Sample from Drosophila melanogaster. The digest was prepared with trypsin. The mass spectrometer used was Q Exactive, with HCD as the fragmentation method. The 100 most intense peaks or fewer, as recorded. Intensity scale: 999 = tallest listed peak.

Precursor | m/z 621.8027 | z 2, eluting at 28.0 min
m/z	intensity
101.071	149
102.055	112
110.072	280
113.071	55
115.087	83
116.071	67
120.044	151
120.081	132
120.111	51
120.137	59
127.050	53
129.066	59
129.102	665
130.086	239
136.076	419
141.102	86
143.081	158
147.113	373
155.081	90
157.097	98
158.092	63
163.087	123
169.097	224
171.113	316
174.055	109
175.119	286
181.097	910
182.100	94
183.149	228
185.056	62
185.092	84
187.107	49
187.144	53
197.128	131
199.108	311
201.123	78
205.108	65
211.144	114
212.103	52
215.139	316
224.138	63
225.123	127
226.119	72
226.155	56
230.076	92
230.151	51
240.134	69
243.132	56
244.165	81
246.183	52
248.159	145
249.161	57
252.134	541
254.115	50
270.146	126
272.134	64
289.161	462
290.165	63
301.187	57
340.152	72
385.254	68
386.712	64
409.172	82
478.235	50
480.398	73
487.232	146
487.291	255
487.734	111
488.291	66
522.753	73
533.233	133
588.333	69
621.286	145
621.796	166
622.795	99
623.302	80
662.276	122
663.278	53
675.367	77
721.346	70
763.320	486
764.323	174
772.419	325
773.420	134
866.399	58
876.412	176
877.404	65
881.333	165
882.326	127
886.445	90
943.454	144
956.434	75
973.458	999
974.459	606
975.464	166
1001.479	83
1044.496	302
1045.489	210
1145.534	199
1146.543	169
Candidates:
1) PTAPITEEDNR (0.99)
Modified residues: none; Elemental formula: C51H83N15O21; Theoretical neutral mass: 1241.5888 Da; Explained intensity: 53%; Cleavages seen: 9 of 10; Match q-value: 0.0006; Species: Drosophila melanogaster; Order taken from the database: E8-D9
Peak identities: 102.055 immonium E, 141.102 AP-CO internal, 158.092 y1-NH3, 169.097 AP internal, 171.113 a2, 175.119 y1, 181.097 b2-H2O, 182.100 b2-H2O isotope, 183.149 PI-CO internal, 187.144 IT-CO internal, 197.128 IT-H2O internal, 199.108 b2, 211.144 PI internal, 215.139 IT internal, 230.076 DN internal, 252.134 b3-H2O, 270.146 b3, 272.134 y2-NH3, 289.161 y2, 290.165 y2 isotope, 478.235 y8-H2O++, 487.232 y8++, 487.734 y8++ isotope, 522.753 y9++, 533.233 y4, 662.276 y5, 663.278 y5 isotope, 763.320 y6, 764.323 y6 isotope, 876.412 y7, 956.434 y8-NH3, 973.458 y8, 974.459 y8 isotope, 975.464 y8 2nd isotope, 1044.496 y9, 1145.534 y10, 1146.543 y10 isotope